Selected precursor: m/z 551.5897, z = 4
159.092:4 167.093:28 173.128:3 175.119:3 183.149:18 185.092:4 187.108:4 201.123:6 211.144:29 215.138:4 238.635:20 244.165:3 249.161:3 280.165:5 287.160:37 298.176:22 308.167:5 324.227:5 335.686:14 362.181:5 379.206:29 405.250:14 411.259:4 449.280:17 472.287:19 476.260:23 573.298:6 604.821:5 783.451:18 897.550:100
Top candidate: (cam)-HLAPPPLLSPLLPSIKPTVR [25%]; alternatively H(cam)LAPPPLLSPLLPSIKPTVR [10%]
Fragment annotation, taking the likeliest candidate:
175.12,y1
472.29,y4
897.55,y8
449.28,y8(2+)
308.17,b2
379.21,b3
476.26,b4
238.64,b4(2+)
287.16,b5(2+)
335.69,b6(2+)
783.45,b7
167.09,a1
173.13,LS-CO internal
183.15,PL-CO internal
185.09,SP internal
201.12,LS internal
211.14,PL internal
280.17,LSP-H2O internal
298.18,LSP internal
324.23,PLL internal
405.25,PPPL internal
411.26,PLLS internal

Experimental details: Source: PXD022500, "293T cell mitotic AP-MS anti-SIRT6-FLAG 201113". The sample was obtained from Homo sapiens. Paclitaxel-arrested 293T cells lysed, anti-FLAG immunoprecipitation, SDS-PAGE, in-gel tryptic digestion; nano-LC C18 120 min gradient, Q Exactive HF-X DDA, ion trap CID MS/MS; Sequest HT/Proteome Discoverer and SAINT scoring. Recorded for this sample: strain: HEK293T; material: cells; treatment: paclitaxel (mitotic arrest); time: mitosis; medium: DMEM with 10% fetal bovine serum; extract: anti-FLAG immunoprecipitation, in-gel digest. Enzyme: trypsin. Acquired with HCD fragmentation.